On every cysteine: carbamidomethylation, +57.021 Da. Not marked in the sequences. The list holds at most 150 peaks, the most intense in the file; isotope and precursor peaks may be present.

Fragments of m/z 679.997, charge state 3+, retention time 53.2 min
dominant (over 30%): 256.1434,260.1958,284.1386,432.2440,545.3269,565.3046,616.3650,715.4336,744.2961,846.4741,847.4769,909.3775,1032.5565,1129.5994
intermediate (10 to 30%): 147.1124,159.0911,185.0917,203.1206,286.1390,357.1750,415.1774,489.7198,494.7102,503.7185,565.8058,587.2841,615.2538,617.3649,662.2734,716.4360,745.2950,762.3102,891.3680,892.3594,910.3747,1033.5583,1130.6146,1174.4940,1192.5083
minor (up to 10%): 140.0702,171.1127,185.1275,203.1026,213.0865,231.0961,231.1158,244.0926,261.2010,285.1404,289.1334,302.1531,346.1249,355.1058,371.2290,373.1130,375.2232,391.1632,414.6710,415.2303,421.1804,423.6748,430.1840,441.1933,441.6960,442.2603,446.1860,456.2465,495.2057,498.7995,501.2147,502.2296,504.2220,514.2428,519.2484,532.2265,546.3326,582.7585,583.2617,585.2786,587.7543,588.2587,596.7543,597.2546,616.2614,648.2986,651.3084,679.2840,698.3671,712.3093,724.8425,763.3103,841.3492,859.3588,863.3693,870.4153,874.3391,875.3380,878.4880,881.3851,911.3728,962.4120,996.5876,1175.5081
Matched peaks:
147.1124  y1
260.1958  y2
375.2232  y3
432.2440  y4
545.3269  y5
616.3650  y6
715.4336  y7
846.4741  y8
1032.5565  y9
1129.5994  y10
565.3046  y10++
231.0961  b2
762.3102  b6
909.3775  b7
503.7185  b8++
1192.5083  b9
596.7543  b9++
662.2734  b10++
415.2303  y8-NH3++
213.0865  b2-H2O
373.1130  b3-H2O
501.2147  b4-H2O
615.2538  b5-H2O
744.2961  b6-H2O
891.3680  b7-H2O
892.3594  b7-NH3
446.1860  b7-H2O++
494.7102  b8-H2O++
495.2057  b8-NH3++
1174.4940  b9-H2O
587.7543  b9-H2O++
881.3851  b15-NH3++
203.1026  a2
171.1127  internal-VA
185.1275  internal-AI
203.1206  internal-MV-CO
231.1158  internal-MV
244.0926  internal-NE
256.1434  internal-PW-CO
284.1386  internal-PW
286.1390  internal-IGD
289.1334  internal-CK
302.1531  internal-MVA
357.1750  internal-AIGD
391.1632  internal-NEF
415.1774  internal-PWM
504.2220  internal-TCKN
698.3671  internal-PWMVAI
159.0911  Imm-W
261.2010  y2 iso1
285.1404  internal-PW iso1
546.3326  y5 iso1
565.8058  y10++ iso1
588.2587  b9-H2O++ iso1
616.2614  b5-H2O iso1
617.3649  y6 iso1
716.4360  y7 iso1
745.2950  b6-H2O iso1
763.3103  b6 iso1
847.4769  y8 iso1
910.3747  b7 iso1
911.3728  b7 iso2
1033.5583  y9 iso1
Possible identities:
#1 ETCKNEFPWMVAIGDIK, very strong
Molecular formula: C91H140N22O27S2
Monoisotopic mass: 2036.9700 Da
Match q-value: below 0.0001
Protein: limulus clotting factor C (NEZAVI_LOCUS6137, A0A9P0H5S6)
Protein's organism: Nezara viridula
Measured neutral mass: 2036.969 Da
Order not shown by the fragments: E1-T2, C3-E6

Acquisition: In terms of species, the sample is from Nezara viridula. Conditions of this sample: material: salivary glands; sex and stage: mature female; extract: soluble protein extract, trypsin digest. Proteins were digested with trypsin. The spectra were recorded on Q Exactive Plus.